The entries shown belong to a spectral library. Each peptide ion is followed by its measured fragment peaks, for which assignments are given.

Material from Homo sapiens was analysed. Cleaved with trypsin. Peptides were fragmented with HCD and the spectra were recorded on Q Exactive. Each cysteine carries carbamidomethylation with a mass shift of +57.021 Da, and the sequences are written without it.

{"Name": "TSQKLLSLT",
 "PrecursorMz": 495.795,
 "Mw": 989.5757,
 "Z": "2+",
 "mz_values": [70.07, 72.08, 74.06, 84.04, 84.08, 86.10, 98.06, 101.07, 102.06, 110.07, 116.07, 120.07, 120.08, 129.10, 130.09, 136.08, 143.08, 143.12, 145.06, 147.11, 161.09, 170.12, 171.11, 173.13, 175.12, 187.14, 189.09, 199.18, 201.09, 201.12, 215.14, 216.10, 233.15, 240.13, 257.16, 296.20, 302.17, 320.18, 436.27, 442.30, 445.24, 477.25, 534.31, 540.32, 555.38, 558.32, 570.36, 598.36, 610.32, 627.35, 645.35, 666.42, 671.41, 674.44, 681.34, 723.40, 740.43, 758.44, 784.49, 785.48, 802.50, 871.52, 944.52, 972.57],
 "intensity_values": [137, 211, 314, 109, 219, 1000, 23, 164, 149, 46, 44, 599, 100, 235, 44, 62, 48, 29, 24, 63, 201, 14, 29, 139, 42, 31, 120, 28, 14, 113, 60, 29, 98, 26, 25, 13, 74, 23, 28, 26, 32, 41, 13, 41, 34, 81, 30, 13, 34, 32, 27, 26, 82, 46, 24, 34, 105, 165, 21, 35, 36, 40, 46, 34],
 "annotation": ["", "", "a1", "immonium Q-NH3", "immonium K-NH3", "immonium L/I", "", "immonium Q", "y1-H2O", "", "", "y1", "", "", "", "", "", "", "", "", "a2", "", "", "internal-LS-CO", "", "", "b2", "", "", "internal-LS", "y2-H2O", "internal-SQ", "y2", "", "internal-QK", "", "y3-H2O", "y3", "b8(2+)", "internal-KLLS", "b4", "", "", "b5-H2O", "", "b5", "", "", "", "", "", "", "b6", "y6", "", "", "b7-H2O", "b7", "y7-H2O", "y7-NH3", "y7", "b8", "", ""]}
Confidence in the match: 0.99

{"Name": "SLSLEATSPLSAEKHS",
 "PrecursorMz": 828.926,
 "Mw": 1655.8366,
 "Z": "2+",
 "mz_values": [129.10, 173.13, 201.12, 215.14, 228.13, 231.12, 243.11, 243.13, 244.17, 270.14, 288.16, 312.16, 330.17, 355.23, 371.20, 383.23, 399.19, 401.20, 401.24, 417.20, 446.24, 470.23, 484.24, 494.26, 498.26, 500.25, 512.27, 530.28, 535.26, 553.27, 571.28, 583.31, 601.32, 626.35, 658.31, 667.34, 684.36, 702.37, 713.38, 745.40, 753.38, 771.39, 814.43, 832.43, 850.44, 868.45, 933.48, 937.48, 955.48, 977.46, 1004.52, 1038.53, 1056.53, 1109.55, 1127.57, 1133.56, 1238.61, 1256.61, 1369.69, 1438.72, 1456.73, 1456.75, 1620.83, 1638.82],
 "intensity_values": [127, 678, 661, 75, 67, 78, 284, 126, 86, 489, 552, 65, 228, 89, 166, 300, 71, 97, 65, 65, 86, 95, 75, 77, 102, 134, 176, 140, 103, 92, 190, 112, 89, 202, 272, 65, 103, 87, 95, 158, 118, 184, 67, 103, 132, 1000, 86, 68, 668, 81, 120, 70, 729, 119, 921, 68, 141, 702, 130, 89, 283, 184, 89, 231],
 "annotation": ["", "a2", "b2", "internal-LE-CO", "", "", "y2", "internal-LE", "", "b3-H2O", "b3", "internal-SLE-H2O", "internal-SLE", "", "y3", "b4-H2O", "", "internal-SLEA", "b4", "", "", "", "", "", "internal-PLSAE", "y4", "b5-H2O", "b5", "", "y5-H2O", "y5", "b6-H2O", "b6", "internal-PLSAEK", "y6", "", "b7-H2O", "b7", "", "", "", "y7", "", "", "y8-H2O", "y8", "", "y9-H2O", "y9", "", "", "y10-H2O", "y10", "y11-H2O", "y11", "", "y12-H2O", "y12", "y13", "y14-H2O", "y14", "", "", ""]}
Confidence in the match: 0.99

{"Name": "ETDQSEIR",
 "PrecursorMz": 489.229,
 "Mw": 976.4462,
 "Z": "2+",
 "mz_values": [70.07, 72.08, 74.06, 84.05, 84.08, 86.10, 88.04, 101.07, 102.06, 104.05, 110.07, 129.07, 129.10, 130.09, 133.06, 136.08, 140.07, 143.08, 147.11, 158.08, 167.08, 171.08, 173.13, 175.12, 185.09, 191.08, 195.08, 203.10, 213.09, 217.08, 231.10, 233.13, 240.10, 244.09, 278.15, 288.20, 310.10, 328.11, 345.14, 375.04, 396.10, 399.19, 415.21, 417.25, 433.63, 504.28, 530.24, 607.26, 609.28, 614.33, 615.31, 627.29, 632.34, 712.33, 719.19, 730.34, 730.34, 747.36, 755.35, 772.35, 790.36, 839.27, 848.42, 975.52],
 "intensity_values": [239, 67, 94, 299, 377, 237, 188, 125, 132, 49, 42, 104, 439, 92, 116, 1000, 240, 106, 187, 59, 55, 41, 61, 372, 238, 102, 222, 132, 191, 62, 56, 57, 78, 113, 55, 350, 60, 88, 141, 53, 45, 48, 47, 153, 73, 472, 101, 95, 44, 69, 245, 671, 212, 44, 44, 59, 100, 354, 59, 71, 322, 44, 51, 129],
 "annotation": ["", "", "immonium T", "immonium E-H2O", "", "immonium L/I", "immonium D", "immonium Q", "a1", "", "", "", "", "", "", "", "", "", "", "", "", "", "", "y1", "", "", "", "a2", "b2-H2O", "", "b2", "", "", "", "", "y2", "", "b3-H2O", "internal-TDQ", "", "", "", "", "y3", "", "y4", "", "", "", "y5-H2O", "y5-NH3", "", "y5", "", "", "y6-NH3", "", "y6", "", "", "", "", "", ""]}
Confidence in the match: 0.99

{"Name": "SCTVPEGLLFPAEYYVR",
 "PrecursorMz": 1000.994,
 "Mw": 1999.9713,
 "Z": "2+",
 "mz_values": [173.13, 175.12, 183.15, 197.13, 199.11, 201.12, 220.08, 227.10, 235.14, 240.10, 248.07, 253.09, 258.11, 270.14, 284.12, 288.15, 298.14, 305.09, 329.09, 331.11, 349.12, 369.21, 384.13, 397.21, 402.18, 420.19, 430.18, 437.25, 448.19, 482.30, 483.20, 510.29, 522.76, 596.28, 600.31, 629.36, 657.36, 729.36, 800.39, 838.42, 880.42, 888.43, 897.45, 897.45, 958.46, 992.48, 993.04, 1044.52, 1090.54, 1093.48, 1098.52, 1117.55, 1133.55, 1157.60, 1270.68, 1327.70, 1456.74, 1506.80, 1535.79, 1553.80, 1652.87, 1659.80, 1753.89, 1853.87],
 "intensity_values": [115, 47, 37, 11, 30, 61, 13, 47, 12, 131, 107, 42, 125, 32, 83, 14, 32, 15, 15, 262, 136, 63, 27, 93, 31, 24, 148, 12, 15, 49, 12, 65, 29, 26, 98, 29, 58, 53, 74, 25, 28, 11, 658, 58, 11, 13, 28, 289, 33, 13, 11, 12, 13, 159, 33, 131, 43, 14, 31, 1000, 31, 14, 23, 13],
 "annotation": ["internal-TV-CO", "y1", "", "internal-VP", "internal-PE-CO", "internal-TV", "a2", "internal-PE", "", "", "b2", "", "", "", "internal-PEG", "", "internal-PAE", "", "", "b3-H2O", "b3", "", "", "internal-PEGL", "", "a4", "b4-H2O", "y3", "b4", "", "", "internal-PEGLL", "y8(2+)", "", "y4", "", "internal-PEGLLF", "y5", "y6", "", "y7-NH3", "", "y7", "", "", "precursor-NH3(2+)", "", "y8", "", "", "", "", "", "y9", "y10", "y11", "y12", "", "y13-H2O", "y13", "y14", "", "", ""]}
Confidence in the match: 0.99